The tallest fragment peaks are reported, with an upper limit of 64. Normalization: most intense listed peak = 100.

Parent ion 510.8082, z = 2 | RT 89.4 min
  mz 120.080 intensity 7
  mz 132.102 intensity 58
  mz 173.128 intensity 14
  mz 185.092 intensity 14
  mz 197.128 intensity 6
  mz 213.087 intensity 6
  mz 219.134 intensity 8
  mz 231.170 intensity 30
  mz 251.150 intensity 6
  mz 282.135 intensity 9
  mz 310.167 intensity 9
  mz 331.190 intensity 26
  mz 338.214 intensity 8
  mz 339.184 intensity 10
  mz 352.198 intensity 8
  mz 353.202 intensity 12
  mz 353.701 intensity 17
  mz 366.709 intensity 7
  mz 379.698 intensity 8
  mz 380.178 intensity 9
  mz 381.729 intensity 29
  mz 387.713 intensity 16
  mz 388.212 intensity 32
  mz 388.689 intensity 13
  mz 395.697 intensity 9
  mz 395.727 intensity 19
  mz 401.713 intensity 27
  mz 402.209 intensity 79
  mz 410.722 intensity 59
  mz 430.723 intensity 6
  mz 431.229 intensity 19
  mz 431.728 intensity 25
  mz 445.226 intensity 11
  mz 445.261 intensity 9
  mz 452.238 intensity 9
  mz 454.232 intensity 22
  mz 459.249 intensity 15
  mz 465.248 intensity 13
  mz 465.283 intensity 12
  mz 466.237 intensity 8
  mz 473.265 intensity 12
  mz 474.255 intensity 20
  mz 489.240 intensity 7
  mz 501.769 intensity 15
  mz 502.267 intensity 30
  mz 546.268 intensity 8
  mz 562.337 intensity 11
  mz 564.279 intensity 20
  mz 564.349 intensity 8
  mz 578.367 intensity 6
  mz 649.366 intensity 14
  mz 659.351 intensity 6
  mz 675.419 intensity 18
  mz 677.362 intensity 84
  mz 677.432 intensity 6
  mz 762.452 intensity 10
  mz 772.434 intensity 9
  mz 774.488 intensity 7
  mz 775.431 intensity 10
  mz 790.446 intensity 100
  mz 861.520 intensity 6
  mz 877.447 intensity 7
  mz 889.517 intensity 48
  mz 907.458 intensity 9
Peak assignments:
mz,ion
132.102,y1
231.170,y2
213.087,b2
564.279,b5
677.362,b6
339.184,b6++
790.446,b7
395.727,b7++
889.517,b8
445.261,b8++
677.432,y6-H2O
546.268,b5-H2O
659.351,b6-H2O
772.434,b7-H2O
185.092,a2
649.366,a6
762.452,a7
861.520,a8
352.198,int LTH
465.283,int LTHL
562.337,int PLTHL
675.419,int PLTHLL
Candidate peptides:
* DPLTHLLVI (prob. 0.99)
Monoisotopic mass: 1019.6015 Da | Explained intensity: 43% | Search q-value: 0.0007 | From protein: ATP-binding cassette sub-family A member 9 (ABCA9, Q8IUA7) | Location: 911-919 | Observed mass: 1019.602 Da | Stretches of unproven order: D1-P2, L3-H5

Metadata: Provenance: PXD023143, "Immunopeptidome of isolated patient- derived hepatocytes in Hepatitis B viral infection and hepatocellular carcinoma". Sample: Homo sapiens. Recorded for this sample: extract: HLA-I bound peptides (immunoprecipitation). Digestion protocol: none (no protease). Instrument and fragmentation method: Orbitrap Fusion Lumos, HCD.